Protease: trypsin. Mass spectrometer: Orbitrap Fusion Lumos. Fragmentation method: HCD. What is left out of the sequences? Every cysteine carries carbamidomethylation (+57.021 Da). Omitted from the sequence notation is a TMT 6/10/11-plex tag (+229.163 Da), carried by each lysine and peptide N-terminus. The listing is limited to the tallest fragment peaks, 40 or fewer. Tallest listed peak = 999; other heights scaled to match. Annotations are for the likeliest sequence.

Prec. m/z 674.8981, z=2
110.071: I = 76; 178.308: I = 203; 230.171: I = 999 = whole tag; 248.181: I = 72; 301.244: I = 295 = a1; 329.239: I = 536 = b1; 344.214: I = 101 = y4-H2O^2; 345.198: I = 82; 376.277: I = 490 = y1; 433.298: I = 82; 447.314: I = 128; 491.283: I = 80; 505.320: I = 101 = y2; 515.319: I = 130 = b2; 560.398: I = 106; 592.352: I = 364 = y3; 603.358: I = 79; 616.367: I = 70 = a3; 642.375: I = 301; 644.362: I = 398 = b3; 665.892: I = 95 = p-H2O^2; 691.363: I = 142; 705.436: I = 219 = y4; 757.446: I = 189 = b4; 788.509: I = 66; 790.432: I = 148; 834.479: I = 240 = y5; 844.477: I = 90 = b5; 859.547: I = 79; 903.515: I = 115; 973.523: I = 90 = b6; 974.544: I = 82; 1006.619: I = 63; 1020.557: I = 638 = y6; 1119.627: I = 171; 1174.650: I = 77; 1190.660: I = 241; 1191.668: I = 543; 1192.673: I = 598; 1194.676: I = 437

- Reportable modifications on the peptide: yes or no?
  No modification to report.

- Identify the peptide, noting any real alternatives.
  1. VWEISEK (very strong)
Likely interfering peptide: NFAEVIAK (2+, m/z 675.41): y2 447.314, b2 491.283, y3 560.398, b4 691.363, y5 788.509, b5 790.432, y6 859.547, b6 903.515, y7 1006.619